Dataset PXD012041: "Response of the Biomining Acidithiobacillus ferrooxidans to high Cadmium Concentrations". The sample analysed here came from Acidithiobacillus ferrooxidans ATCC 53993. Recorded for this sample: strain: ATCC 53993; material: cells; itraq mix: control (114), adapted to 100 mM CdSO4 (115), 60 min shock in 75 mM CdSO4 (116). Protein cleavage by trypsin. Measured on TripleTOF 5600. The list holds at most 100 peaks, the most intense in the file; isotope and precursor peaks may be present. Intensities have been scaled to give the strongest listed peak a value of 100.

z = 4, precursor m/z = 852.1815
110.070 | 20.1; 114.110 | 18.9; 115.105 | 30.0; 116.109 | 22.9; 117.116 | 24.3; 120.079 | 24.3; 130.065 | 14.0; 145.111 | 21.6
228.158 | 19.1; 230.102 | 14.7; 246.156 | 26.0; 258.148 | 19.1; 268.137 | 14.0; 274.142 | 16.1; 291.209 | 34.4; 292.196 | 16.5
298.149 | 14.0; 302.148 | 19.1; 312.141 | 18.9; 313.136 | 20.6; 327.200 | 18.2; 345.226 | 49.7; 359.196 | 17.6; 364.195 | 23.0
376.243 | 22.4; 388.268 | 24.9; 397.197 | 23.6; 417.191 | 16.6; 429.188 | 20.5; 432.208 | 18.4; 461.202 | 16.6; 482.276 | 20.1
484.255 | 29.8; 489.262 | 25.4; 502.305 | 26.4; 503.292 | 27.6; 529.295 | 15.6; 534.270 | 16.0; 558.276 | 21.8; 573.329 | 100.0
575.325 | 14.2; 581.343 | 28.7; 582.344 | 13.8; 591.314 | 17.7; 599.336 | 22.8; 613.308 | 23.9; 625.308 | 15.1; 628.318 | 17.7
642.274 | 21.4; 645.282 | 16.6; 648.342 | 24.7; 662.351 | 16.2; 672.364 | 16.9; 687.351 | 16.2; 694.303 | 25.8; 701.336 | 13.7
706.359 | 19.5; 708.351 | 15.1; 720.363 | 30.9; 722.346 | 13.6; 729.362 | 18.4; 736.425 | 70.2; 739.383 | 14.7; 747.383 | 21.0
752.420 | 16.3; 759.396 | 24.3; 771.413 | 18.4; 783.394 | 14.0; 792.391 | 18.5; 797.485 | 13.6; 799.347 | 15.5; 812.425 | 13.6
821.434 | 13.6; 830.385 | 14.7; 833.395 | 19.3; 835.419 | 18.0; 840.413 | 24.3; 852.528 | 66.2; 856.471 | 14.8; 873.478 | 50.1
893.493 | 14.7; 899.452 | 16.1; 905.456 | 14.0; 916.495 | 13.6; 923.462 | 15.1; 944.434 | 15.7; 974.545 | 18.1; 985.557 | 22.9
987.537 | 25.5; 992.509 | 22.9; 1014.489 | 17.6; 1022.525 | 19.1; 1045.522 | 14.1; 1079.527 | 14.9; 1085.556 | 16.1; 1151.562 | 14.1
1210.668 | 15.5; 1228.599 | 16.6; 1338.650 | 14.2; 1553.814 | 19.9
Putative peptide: (+144.10)-TVPMM(+15.99)LTSPDQWDSEALDEILHYAGGPK(+144.10)
Confidence in the match: 85%
Other contenders: anything else (confidence 15%)
Modifications: an iTRAQ 4-plex tag on the N-terminus, oxidation on M5 and an iTRAQ 4-plex tag on K28
Calculated monoisotopic mass: 3404.6512 Da
Precursor error: +13.4 ppm
Intensity explained: 27%
Observed mass: 3404.697 Da
Order not shown by the fragments: P3-M4, L6-L17, D18-L21, Y23-A24, P27-K28
Peak labels: 110.070 (immonium H) | 114.110 (reporter ion) | 115.105 (reporter ion) | 116.109 (reporter ion) | 117.116 (reporter ion) | 145.111 (intact tag) | 246.156 (b1) | 345.226 (b2) | 388.268 (y2) | 502.305 (y4) | 573.329 (b4) | 672.364 (y11^2) | 720.363 (b5) | 736.425 (y6) | 873.478 (y7) | 916.495 (b7-H2O) | 1014.489 (y17-NH3^2) | 1210.668 (y10-H2O)